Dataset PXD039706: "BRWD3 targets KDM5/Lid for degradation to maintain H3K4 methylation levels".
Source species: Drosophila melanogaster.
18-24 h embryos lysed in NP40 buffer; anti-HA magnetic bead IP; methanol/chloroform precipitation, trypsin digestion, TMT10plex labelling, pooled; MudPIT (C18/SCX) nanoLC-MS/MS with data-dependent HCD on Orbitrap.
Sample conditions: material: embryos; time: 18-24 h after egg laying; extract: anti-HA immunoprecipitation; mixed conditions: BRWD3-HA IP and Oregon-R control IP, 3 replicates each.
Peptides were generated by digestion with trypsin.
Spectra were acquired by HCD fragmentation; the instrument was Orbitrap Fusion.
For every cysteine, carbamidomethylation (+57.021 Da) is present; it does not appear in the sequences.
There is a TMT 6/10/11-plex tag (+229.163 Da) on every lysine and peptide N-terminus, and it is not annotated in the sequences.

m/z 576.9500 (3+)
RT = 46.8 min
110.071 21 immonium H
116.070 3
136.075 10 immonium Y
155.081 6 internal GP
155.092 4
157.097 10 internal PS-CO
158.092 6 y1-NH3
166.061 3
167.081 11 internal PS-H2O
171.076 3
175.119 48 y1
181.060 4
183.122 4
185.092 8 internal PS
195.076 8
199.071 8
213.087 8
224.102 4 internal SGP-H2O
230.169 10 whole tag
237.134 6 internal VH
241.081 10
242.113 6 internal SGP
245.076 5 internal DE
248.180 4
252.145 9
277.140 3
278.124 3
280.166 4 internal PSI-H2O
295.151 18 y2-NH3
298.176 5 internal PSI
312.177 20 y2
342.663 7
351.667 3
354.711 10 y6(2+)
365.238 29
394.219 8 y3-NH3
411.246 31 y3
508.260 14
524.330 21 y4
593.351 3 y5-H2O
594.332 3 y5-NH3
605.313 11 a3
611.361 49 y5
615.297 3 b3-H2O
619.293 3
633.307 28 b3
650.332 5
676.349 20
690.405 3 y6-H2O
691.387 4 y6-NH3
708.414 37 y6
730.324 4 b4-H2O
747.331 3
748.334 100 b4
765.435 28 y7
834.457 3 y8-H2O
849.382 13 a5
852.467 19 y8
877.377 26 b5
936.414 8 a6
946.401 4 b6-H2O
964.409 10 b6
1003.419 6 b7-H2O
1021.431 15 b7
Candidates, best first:
#1 Q[Ammonia-loss]EYDESGPSIVHR (confidence 70%)